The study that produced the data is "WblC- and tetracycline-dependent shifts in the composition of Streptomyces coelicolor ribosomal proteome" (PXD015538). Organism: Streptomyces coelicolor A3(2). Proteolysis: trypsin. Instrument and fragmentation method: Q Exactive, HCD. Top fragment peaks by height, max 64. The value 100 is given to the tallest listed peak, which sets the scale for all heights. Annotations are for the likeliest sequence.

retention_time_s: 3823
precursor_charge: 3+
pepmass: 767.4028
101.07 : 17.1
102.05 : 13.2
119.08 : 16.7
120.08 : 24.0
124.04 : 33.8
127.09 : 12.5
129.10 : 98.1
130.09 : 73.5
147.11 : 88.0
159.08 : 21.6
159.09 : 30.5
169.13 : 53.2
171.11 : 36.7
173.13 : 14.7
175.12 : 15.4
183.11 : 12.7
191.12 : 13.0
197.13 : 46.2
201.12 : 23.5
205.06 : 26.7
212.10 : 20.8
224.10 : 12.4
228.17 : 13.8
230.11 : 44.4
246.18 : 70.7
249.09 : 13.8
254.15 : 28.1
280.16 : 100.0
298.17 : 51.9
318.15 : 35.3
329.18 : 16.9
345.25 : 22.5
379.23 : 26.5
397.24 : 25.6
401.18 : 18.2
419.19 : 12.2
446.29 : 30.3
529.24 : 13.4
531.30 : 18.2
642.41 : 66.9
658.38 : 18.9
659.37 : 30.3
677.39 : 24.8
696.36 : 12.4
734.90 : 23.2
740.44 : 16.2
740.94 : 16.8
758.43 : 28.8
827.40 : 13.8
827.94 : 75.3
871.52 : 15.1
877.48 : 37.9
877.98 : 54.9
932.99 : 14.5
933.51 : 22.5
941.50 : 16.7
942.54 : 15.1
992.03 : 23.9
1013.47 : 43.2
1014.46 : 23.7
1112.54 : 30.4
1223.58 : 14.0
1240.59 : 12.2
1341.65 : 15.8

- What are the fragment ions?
  147.11 → y1
246.18 → y2
345.25 → y3
173.13 → y3++
446.29 → y4
642.41 → y6
677.39 → y12++
734.90 → y13++
827.94 → y14++
877.48 → y15++
941.50 → y16++
992.03 → y17++
171.11 → b2
318.15 → b3
419.19 → b4
129.10 → y1-H2O
130.09 → y1-NH3
228.17 → y2-H2O
932.99 → y16-NH3++
254.15 → b3-CH4SO
401.18 → b4-H2O
529.24 → b5-H2O
280.16 → int. PVT-H2O
298.17 → int. PVT
329.18 → int. TQV
397.24 → int. VPVT
101.07 → imm Q
102.05 → imm E
159.09 → imm W
877.98 → y15++ iso1

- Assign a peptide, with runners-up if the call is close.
  - LGM[Oxidation]TQVWDENNRVVPVTVVK [0.99]

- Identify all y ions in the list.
  y1, y2, y3, y4, y6, y12, y13, y14, y15, y16 and y17.

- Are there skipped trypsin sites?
  It contains 1, located after R12.

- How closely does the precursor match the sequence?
  Theory gives m/z 767.4071; the error is then -5.6 ppm.

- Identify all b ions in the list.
  b2, b3 and b4.